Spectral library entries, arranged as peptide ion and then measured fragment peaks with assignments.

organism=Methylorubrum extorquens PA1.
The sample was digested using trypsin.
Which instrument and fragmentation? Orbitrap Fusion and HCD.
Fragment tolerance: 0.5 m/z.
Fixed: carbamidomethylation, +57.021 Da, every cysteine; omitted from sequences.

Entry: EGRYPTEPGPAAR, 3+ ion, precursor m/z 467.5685
-----
  568.46 100 (y6)
  284.74 95 (y6 2+)
  471.31 59 (y5)
  414.30 52 (y4)
  488.27 37 (b4-H2O)
  380.26 30
  569.55 30 (y6 13C)
  833.53 28 (b7)
  175.06 27 (y1)
  207.61 22
  688.59 21
  435.65 20
  166.09 19
  686.52 19
  458.87 18
  687.56 17
  587.46 17
  668.51 16
  632.97 16
  450.10 16
  334.81 15
  154.99 14
  704.48 13 (b6)
  129.15 13
  343.38 12 (b3)
  449.21 12
  834.46 12 (b7 13C)
  635.51 11
  399.35 11
  385.40 11
  438.17 11
  446.28 11
  415.38 11 (y4 13C)
  590.12 10
  472.41 10 (y5 13C)
  746.38 10
  506.42 10 (b4)
  601.49 10
  329.65 9
  259.13 9
  805.48 9
  674.54 9
  230.40 9
  501.02 9
  157.21 9 (y1-H2O)
  489.30 9 (b4-H2O 13C)
  676.48 8
  815.45 8
  570.42 8
  379.29 8
  127.05 8
  551.37 8 (y6-NH3)
  517.34 7
  171.10 7
  344.20 7
  130.03 7
  317.40 7 (y3)
  789.48 7
  492.61 7
  473.49 7
  454.35 7 (y5-NH3)
  321.33 7
  806.52 7
  669.34 7
-----
Confidence in the match: confident, 99%

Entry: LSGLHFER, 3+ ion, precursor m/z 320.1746
-----
  294.78 100 (y4 2+)
  451.29 69 (y3)
  588.44 43 (y4)
  175.14 41 (y1)
  120.12 33 (Imm-F)
  452.29 15 (y3 13C)
  304.18 15 (y2)
  589.46 13 (y4 13C)
  285.11 12
  143.16 12
  110.20 10 (Imm-H)
  249.19 9
  290.25 9
  423.32 9 (y7 2+)
  177.08 8 (b4-H2O 2+)
  367.30 8
  173.15 7
  251.22 7
  257.11 7
  136.13 7
  259.95 7
  158.04 6
  199.17 6
  362.42 6
  129.18 6
  301.26 6
  130.17 6
  379.57 6
  147.16 5
  288.23 5
  240.12 5
  396.32 5
  571.37 5
  286.13 5
  351.35 5
  176.09 5
  416.28 5
  244.06 5
  311.24 5
  155.09 5
  414.45 4
  207.19 4
  258.09 4
  295.64 4
  117.03 4
  395.28 4
  345.54 4
  267.15 4
  406.37 4
  380.56 4
  165.92 4
  435.22 4
  333.59 4
  186.22 4
  397.30 4
  269.11 4
  116.02 4
  145.03 4
  128.17 4
  453.20 4
  287.21 3
  152.11 3
  303.09 3
  494.34 3
-----
Confidence in the match: confident, 99%

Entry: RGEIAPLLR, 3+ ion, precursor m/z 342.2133
-----
  498.42 100 (y4)
  456.36 86 (b4)
  499.36 70
  428.30 53
  175.07 50 (y1)
  288.20 41 (y2)
  401.36 35 (y3)
  249.77 34 (y4 2+)
  183.09 28
  315.17 25 (a3)
  527.41 23 (b5)
  457.28 23 (b4 13C)
  211.13 21
  500.37 15
  271.21 14 (y2-NH3)
  481.34 13 (y4-NH3)
  670.52 13
  214.36 12
  429.30 12
  326.22 11 (b3-NH3)
  157.07 10
  402.35 10 (y3 13C)
  384.30 9 (y3-NH3)
  158.12 9
  115.12 9
  156.11 9
  324.41 8
  599.58 7
  185.16 7
  201.14 7
  289.38 7
  528.40 6 (b5 13C)
  411.25 6
  267.03 6
  176.13 6
  199.18 6
  116.10 6
  197.09 5
  143.00 5
  439.33 5
  671.52 5
  455.42 5
  298.16 5
  482.35 4 (y4-NH3 13C)
  316.23 4
  130.13 4
  368.42 4
  569.55 4
  480.50 4
  325.17 4
  360.11 3
  458.36 3
  186.14 3
  227.26 3
  229.22 3
  438.34 3 (b4-H2O)
  272.25 3
  383.22 3
  366.28 3
  212.17 3
  228.13 3
  374.49 3
  412.39 3
  120.11 3
-----
Confidence in the match: confident, 99%